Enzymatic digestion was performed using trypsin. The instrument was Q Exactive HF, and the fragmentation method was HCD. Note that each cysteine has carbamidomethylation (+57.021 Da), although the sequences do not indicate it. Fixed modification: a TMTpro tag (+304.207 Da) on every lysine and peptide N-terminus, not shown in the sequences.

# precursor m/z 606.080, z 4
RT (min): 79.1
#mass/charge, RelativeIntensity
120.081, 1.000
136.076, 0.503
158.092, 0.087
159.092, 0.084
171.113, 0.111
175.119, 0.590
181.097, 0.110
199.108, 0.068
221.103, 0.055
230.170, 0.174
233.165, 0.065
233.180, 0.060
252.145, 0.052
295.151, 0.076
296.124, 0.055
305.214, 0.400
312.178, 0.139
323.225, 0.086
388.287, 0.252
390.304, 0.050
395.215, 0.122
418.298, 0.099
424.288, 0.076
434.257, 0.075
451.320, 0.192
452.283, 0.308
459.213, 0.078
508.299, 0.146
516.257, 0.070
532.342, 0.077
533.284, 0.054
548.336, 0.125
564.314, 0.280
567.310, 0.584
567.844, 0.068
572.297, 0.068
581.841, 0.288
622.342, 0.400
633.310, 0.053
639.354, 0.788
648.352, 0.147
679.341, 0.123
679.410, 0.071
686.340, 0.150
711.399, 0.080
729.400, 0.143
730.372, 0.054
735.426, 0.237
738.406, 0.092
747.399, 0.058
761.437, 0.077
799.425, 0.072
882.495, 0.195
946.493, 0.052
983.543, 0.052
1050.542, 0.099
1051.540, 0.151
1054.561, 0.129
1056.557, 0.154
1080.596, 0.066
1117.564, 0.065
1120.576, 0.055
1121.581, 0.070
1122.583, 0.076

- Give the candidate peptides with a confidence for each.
  FDYKDPTFLNLM[Oxidation]HR
Estimated confidence: confident, 99%

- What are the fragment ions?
  immonium F 120.081
b5^2 639.354
y1 175.119
b2 567.310
immonium Y 136.076
tag ion 305.214
y5-CH4SO 622.342
b1 452.283
b4^2 581.841
y6-CH4SO 735.426
y7-CH4SO 882.495
y5 686.340
y4-CH4SO 508.299
b7-H2O^2 729.400
y2 312.178
internal KD 548.336
y3-CH4SO 395.215
internal PT-CO 171.113
internal PT-H2O 181.097
b7^2 738.406
y1-NH3 158.092
internal DYK 711.399
y3 459.213
y2-NH3 295.151
a1 424.288
y6 799.425
internal PT 199.108
y4 572.297
y9-CH4SO 1080.596
b3 730.372
y7 946.493
y8-CH4SO 983.543

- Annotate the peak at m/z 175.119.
  The ion observed at m/z 175.119 is y1. It represents the last residue (R), charge 1+.

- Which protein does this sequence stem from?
  Cytochrome P450 2C11 (Cyp2c11, P08683), residues 187 to 200.

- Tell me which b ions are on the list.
  b1, b2, b3, b4, b5 and b7.

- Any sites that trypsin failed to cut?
  The sequence shows 1: after K4.